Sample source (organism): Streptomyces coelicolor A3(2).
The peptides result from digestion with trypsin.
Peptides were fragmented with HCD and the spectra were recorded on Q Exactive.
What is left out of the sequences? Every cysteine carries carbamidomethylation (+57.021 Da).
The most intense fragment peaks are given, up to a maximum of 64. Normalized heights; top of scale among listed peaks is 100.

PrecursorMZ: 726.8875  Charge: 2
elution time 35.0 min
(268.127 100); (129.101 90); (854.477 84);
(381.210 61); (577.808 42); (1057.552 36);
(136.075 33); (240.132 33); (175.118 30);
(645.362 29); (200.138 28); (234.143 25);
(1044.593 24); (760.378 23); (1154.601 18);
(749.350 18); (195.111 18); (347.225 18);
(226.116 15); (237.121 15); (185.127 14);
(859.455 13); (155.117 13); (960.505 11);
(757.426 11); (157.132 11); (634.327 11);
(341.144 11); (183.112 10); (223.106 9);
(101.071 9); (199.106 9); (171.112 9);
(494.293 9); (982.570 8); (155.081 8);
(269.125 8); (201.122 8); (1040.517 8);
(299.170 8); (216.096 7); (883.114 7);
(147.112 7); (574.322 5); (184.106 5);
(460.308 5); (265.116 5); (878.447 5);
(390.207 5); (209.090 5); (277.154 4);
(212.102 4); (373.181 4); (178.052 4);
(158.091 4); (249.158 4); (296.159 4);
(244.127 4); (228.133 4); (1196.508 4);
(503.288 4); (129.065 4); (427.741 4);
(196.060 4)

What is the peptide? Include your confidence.
LANPPTVDAAISQR 0.99

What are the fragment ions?
y11^2+ (577.808) | y10 (1057.552) | y1 (175.118) | y6 (645.362) | y7 (760.378) | y11 (1154.601) | b2 (185.127) | y8 (859.455) | y9 (960.505) | a2 (157.132) | imm Q (101.071) | y10-NH3 (1040.517) | b3 (299.170) | y5 (574.322) | y3 (390.207) | y3-NH3 (373.181) | y1-NH3 (158.091) | PPT internal (296.159) | y4 (503.288)

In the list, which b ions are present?
b2 and b3.